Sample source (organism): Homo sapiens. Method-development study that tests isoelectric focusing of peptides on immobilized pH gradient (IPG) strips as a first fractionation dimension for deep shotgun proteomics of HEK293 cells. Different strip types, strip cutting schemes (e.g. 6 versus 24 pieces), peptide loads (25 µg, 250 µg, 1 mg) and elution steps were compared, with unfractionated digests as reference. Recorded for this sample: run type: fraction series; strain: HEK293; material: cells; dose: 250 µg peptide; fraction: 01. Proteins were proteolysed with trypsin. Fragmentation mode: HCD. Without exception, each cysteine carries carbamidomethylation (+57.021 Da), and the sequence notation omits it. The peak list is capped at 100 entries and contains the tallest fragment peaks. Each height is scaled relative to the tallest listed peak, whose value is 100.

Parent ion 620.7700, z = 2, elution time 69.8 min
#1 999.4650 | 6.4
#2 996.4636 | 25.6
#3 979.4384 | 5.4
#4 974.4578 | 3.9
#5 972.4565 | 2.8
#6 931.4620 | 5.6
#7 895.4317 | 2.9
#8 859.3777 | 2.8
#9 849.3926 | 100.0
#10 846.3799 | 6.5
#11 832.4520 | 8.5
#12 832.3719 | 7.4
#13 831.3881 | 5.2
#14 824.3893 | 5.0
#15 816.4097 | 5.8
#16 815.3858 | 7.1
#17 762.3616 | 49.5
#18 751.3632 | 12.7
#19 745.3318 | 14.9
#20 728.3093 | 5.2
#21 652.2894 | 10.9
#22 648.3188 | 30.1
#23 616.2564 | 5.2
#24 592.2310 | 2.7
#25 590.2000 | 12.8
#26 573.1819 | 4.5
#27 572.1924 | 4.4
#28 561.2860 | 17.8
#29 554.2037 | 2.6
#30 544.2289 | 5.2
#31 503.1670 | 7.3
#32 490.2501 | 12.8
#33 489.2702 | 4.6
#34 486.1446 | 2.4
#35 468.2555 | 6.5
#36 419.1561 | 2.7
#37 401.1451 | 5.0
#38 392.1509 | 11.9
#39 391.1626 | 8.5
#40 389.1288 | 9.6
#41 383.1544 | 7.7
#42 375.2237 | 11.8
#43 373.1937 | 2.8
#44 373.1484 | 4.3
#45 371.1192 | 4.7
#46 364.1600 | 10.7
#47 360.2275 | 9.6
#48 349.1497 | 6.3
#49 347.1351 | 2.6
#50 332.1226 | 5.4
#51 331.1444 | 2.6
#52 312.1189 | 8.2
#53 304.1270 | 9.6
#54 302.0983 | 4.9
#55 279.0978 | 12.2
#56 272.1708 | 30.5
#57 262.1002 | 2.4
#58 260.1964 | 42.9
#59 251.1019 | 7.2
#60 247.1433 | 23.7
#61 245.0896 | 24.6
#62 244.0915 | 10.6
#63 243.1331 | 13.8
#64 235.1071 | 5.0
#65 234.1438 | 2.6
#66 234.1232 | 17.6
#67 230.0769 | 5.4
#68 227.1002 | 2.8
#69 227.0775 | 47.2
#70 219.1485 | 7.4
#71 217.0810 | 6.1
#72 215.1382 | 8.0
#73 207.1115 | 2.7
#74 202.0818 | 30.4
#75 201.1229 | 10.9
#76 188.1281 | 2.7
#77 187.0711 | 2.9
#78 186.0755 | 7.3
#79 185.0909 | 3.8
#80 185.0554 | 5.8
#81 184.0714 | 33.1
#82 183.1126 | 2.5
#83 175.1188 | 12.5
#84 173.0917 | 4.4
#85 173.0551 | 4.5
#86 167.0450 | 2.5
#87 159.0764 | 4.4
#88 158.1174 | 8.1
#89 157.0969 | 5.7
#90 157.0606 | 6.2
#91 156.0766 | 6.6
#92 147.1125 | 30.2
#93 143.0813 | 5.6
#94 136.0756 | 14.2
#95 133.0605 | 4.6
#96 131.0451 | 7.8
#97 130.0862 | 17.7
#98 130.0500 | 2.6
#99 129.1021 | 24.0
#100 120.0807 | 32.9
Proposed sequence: (+43.01)-SNFSNSADDIK, probability 99%
Modified residues: carbamylation on the N-terminus | Monoisotopic mass: 1239.5368 Da | Explained intensity: 56% | From protein: Chromobox protein homolog 5 (CBX5, P45973) | Order taken from the database: none
Assignments: y8 at 849.3926, y7 at 762.3616, b2-H2O at 227.0775, y2 at 260.1964, int. SN-H2O at 184.0714, imm F at 120.0807, int. SN at 202.0818, y1 at 147.1125, y6 at 648.3188, y9 at 996.4636, b2 at 245.0896, y1-H2O at 129.1021, y5 at 561.2860, y1-NH3 at 130.0862, y7-NH3 at 745.3318, y4 at 490.2501, y3 at 375.2237, a3 at 364.1600, int. SADD at 389.1288, b1 at 131.0451, y8-NH3 at 832.3719, int. NFS at 349.1497, y9-NH3 at 979.4384, y8-H2O at 831.3881, int. FS at 235.1071, int. ADD at 302.0983, int. SA at 159.0764, int. AD at 187.0711, int. FS-CO at 207.1115